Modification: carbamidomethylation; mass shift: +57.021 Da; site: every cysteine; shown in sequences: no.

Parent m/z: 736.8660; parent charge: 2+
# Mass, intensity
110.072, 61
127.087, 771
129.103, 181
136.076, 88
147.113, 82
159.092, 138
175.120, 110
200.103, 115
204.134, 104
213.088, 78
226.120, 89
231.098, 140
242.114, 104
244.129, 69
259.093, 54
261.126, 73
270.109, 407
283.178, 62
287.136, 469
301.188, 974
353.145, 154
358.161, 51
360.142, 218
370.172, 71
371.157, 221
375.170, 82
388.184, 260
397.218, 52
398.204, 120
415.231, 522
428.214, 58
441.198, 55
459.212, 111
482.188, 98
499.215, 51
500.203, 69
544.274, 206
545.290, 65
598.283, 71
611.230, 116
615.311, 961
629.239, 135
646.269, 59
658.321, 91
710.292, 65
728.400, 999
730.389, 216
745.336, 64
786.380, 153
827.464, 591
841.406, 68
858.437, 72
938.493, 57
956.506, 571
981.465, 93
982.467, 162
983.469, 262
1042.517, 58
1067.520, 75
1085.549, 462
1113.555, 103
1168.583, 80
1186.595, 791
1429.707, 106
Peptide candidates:
#1 IACRNIPEGNSGGK | 0.90
PTMs: only the fixed ones | Elemental formula: C59H101N21O21S | Precursor error: -1.8 ppm | Cleavages seen: 4 of 13 | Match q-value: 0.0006 | Neutral mass: 1471.717 Da
Matched peaks: y1 = 147.113, y2 = 204.134, y8 = 745.336, y9 = 858.437, b5 = 615.311, b6 = 728.400, y1-H2O = 129.103, y3-NH3 = 244.129, y9-NH3 = 841.406, b5-NH3 = 598.283

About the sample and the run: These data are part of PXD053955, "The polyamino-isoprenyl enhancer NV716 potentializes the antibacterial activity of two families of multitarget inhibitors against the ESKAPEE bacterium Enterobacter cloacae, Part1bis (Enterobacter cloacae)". The sample was sourced from Enterobacter cloacae. Conditions of this sample: strain: ATCC 23355; material: cell lysate; extract: streptavidin enrichment of click-labelled proteins. Protease: trypsin. The instrument used was Q Exactive Plus. Processing: isotope clusters collapsed and converted to charge 1; other peaks left as measured.